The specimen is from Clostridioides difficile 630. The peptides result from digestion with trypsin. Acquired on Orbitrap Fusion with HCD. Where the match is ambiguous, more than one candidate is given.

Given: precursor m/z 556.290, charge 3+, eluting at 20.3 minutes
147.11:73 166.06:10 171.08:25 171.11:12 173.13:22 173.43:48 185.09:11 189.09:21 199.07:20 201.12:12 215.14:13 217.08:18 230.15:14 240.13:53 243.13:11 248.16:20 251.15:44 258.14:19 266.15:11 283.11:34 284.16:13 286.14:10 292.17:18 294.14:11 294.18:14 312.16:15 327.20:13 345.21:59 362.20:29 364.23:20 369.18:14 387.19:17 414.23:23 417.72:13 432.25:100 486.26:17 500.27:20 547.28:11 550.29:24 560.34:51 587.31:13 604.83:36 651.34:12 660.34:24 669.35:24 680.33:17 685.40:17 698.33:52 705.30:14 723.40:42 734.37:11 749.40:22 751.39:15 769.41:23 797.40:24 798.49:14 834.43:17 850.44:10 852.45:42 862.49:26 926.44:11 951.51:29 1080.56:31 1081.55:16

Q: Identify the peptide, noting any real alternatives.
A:
* ESIEKEVEYKSPTK 99%

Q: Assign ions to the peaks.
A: y1 at 147.11, internal-SI-CO at 173.13, internal-SP at 185.09, a2 at 189.09, b2-H2O at 199.07, internal-SI at 201.12, internal-IE-CO at 215.14, b2 at 217.08, y2-H2O at 230.15, internal-EK-H2O at 240.13, internal-IE at 243.13, y2 at 248.16, internal-EK at 258.14, internal-SPT at 286.14, internal-YK at 292.17, b3-H2O at 312.16, y3-H2O at 327.20, y3 at 345.21, y6²⁺ at 362.20, internal-EKE-H2O at 369.18, internal-EKE at 387.19, y4-H2O at 414.23, y7-H2O²⁺ at 417.72, y4 at 432.25, internal-EKEV at 486.26, internal-IEKE at 500.27, precursor-H2O³⁺ at 550.29, y5 at 560.34, b5 at 587.31, y10²⁺ at 604.83, y11-H2O²⁺ at 660.34, y11²⁺ at 669.35, b6-H2O at 698.33, y6 at 723.40, y13²⁺ at 769.41, b7-H2O at 797.40, y7-H2O at 834.43, y7 at 852.45, b8-H2O at 926.44, y8 at 951.51, y9 at 1080.56

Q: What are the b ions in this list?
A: b2 and b5.

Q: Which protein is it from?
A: Transcription termination factor Rho (rho, Q180Y6), residues 78 to 91.

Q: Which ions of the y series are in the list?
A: y1, y2, y3, y4, y5, y6, y7, y8, y9, y10, y11 and y13.

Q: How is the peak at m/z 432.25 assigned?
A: The identity of the m/z 432.25 peak is y4: the last 4 residues (SPTK), charge 1+.